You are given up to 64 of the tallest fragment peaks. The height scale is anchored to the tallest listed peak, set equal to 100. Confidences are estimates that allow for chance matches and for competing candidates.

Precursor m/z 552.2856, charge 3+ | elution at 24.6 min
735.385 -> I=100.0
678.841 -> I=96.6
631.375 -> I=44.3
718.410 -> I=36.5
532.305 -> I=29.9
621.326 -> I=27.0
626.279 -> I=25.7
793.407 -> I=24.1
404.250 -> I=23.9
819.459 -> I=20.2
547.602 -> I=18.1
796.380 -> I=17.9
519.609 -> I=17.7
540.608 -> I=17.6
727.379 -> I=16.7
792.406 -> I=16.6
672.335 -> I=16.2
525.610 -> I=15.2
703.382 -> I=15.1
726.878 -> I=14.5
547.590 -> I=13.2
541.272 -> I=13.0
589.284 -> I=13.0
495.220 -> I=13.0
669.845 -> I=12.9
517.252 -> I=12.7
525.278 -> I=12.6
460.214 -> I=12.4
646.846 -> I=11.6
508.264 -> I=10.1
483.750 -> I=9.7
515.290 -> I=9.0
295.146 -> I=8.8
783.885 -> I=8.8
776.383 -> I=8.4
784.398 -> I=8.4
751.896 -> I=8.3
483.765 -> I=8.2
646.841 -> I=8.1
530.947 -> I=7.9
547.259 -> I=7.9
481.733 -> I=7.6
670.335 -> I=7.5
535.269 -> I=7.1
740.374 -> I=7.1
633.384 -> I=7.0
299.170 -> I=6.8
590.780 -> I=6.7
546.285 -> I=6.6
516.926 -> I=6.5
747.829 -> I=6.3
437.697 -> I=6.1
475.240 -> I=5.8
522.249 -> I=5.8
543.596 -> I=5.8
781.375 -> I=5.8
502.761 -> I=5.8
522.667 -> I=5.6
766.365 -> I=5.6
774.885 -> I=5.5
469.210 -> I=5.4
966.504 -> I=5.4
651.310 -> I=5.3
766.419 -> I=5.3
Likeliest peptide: ANLDKFM(+15.99)TSVQGSIK (very strong)
Molecular formula: C71H119N19O24S
Calculated mass: 1653.8396 Da
Intensity explained: 58%
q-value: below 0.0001
Measured neutral mass: 1653.835 Da
Stretches of unproven order: K5-F6, G12-K15
Ion assignments: {"y4+": 404.250, "y5+": 532.305, "y6+": 631.375, "y7+": 718.410, "y8+": 819.459, "y9+": 966.504, "y9++": 483.750, "y11++": 621.326, "y12++": 678.841, "y13++": 735.385, "y14++": 792.406, "b3+": 299.170, "y5-NH3+": 515.290, "y9-NH3++": 475.240, "y12-CH4SO++": 646.846, "y12-H2O++": 669.845, "y12-NH3++": 670.335, "y13-CH4SO++": 703.382, "y13-NH3++": 726.878, "y14-NH3++": 783.885, "b6-NH3+": 672.335, "b8-H2O++": 460.214, "prec-H2O+++": 546.285, "y13-NH3++ isotope": 727.379}

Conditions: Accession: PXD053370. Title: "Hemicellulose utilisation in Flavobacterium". The sample is from Flavobacterium sp. F52. Cultures harvested at mid-late growth, lysed by boiling in LDS buffer, single SDS-PAGE gel band excised, reduced/alkylated, trypsin digested; nanoLC-ESI-MS/MS on Orbitrap Fusion, 60 min gradient, 25 cm column; MaxQuant LFQ. Digested with trypsin. The data come from Orbitrap Fusion.